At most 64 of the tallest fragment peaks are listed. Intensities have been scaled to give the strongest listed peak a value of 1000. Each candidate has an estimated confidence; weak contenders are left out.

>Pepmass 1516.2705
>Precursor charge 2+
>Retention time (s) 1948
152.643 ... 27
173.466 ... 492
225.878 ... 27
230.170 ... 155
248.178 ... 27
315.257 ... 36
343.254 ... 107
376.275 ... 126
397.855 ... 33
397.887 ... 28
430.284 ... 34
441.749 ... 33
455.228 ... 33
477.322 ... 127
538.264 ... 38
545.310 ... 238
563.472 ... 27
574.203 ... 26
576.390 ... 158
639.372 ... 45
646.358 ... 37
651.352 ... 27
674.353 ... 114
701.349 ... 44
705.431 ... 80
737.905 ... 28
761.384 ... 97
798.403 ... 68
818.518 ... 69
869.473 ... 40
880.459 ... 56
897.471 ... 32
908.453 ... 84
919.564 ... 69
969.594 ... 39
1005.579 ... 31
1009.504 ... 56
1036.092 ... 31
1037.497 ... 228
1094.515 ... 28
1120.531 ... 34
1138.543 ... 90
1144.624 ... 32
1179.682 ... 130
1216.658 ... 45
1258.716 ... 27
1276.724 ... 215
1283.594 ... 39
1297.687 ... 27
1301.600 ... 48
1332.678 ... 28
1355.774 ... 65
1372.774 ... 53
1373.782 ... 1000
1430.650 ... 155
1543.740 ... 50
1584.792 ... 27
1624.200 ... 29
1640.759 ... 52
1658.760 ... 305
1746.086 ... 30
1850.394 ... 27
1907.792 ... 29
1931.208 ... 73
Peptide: [TMT6plex]-LSDESFETYELDPPPYTLEVTK[TMT6plex] 0.99
Modified residues: a TMT 6/10/11-plex tag on the N-terminus and a TMT 6/10/11-plex tag on K22
Chemical formula: C133[13C]8H213N25[15N]2O46
Intensity explained: 73%
Protein's organism: Chaetomium thermophilum
Residues whose order the peaks leave open: P15-Y16
Fragment annotation:
- tag ion, 230.170
- a(1), 315.257
- b(1), 343.254
- y(1), 376.275
- b(2), 430.284
- int. PPPY, 455.228
- y(2), 477.322
- b(3), 545.310
- y(3), 576.390
- a(4), 646.358
- b(4), 674.353
- int. PPYTLE, 701.349
- y(4), 705.431
- b(5), 761.384
- y(5), 818.518
- a(6), 880.459
- b(6), 908.453
- y(6), 919.564
- a(7), 1009.504
- b(7), 1037.497
- b(8)-H2O, 1120.531
- b(8), 1138.543
- y(8), 1179.682
- y(9)-H2O, 1258.716
- y(9), 1276.724
- b(9)-H2O, 1283.594
- b(9), 1301.600
- y(10)-H2O, 1355.774
- y(10), 1373.782
- b(10), 1430.650
- b(11), 1543.740
- b(12)-H2O, 1640.759
- b(12), 1658.760

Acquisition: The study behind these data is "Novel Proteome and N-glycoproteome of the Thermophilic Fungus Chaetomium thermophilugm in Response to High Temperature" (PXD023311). Sample: Thermochaetoides thermophila. Sample details: strain: CGMCC 3.17990; material: mycelium; medium: CCM medium; time: 3 days growth; temperature: 30, 50 and 55 °C mixed in one TMT set; fraction: 10. Digestion of the proteins employed trypsin. Recorded with HCD fragmentation (instrument: Q Exactive Plus).